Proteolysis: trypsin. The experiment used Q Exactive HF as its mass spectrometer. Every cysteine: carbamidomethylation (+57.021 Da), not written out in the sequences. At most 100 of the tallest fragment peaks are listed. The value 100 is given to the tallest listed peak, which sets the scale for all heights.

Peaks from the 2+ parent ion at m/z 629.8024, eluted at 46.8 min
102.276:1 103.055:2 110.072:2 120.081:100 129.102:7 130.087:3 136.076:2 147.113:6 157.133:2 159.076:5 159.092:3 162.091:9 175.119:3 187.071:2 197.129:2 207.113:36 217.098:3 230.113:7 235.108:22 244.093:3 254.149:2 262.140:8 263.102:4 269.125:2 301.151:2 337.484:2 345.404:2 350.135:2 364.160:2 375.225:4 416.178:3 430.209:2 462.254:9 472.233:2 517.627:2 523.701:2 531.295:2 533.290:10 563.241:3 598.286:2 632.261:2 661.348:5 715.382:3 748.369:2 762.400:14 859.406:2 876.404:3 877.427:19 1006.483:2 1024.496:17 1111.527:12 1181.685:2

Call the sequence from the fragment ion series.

The precursor appears at m/z 629.8024 with charge 2+; its neutral mass is 1257.590 Da.

y fragments, read from the C-terminus, starting with one water and one proton (19.018):
y1 147.113: +128.095 = K
y2 262.140: +115.027 = D
y3 375.225: +113.085 = L/I
y4 462.254: +87.029 = S
y5 533.290: +71.036 = A
y6 661.348: +128.058 = Q
y7 762.400: +101.052 = T
y8 877.427: +115.027 = D
y9 1024.496: +147.069 = F
y10 1111.527: +87.031 = S
Step from the last y ion to MH+: 147.07 = F

The match is FSFDTQASIDK (calculated mass 1257.588 Da). The mass differences alone cannot distinguish L from I.

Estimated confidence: near certain, 99%
Assignments: 147.113: y1; 262.140: y2; 375.225: y3; 462.254: y4; 533.290: y5; 661.348: y6; 762.400: y7; 877.427: y8; 1024.496: y9; 1111.527: y10; 235.108: b2; 129.102: y1-H2O; 130.087: y1-NH3; 430.209: y8-H2O^2; 1006.483: y9-H2O; 217.098: b2-H2O; 207.113: a2; 159.076: int. AS; 230.113: int. TQ; 263.102: int. FD; 301.151: int. TQA; 350.135: int. SFD; 416.178: int. DTQA; 120.081: imm. F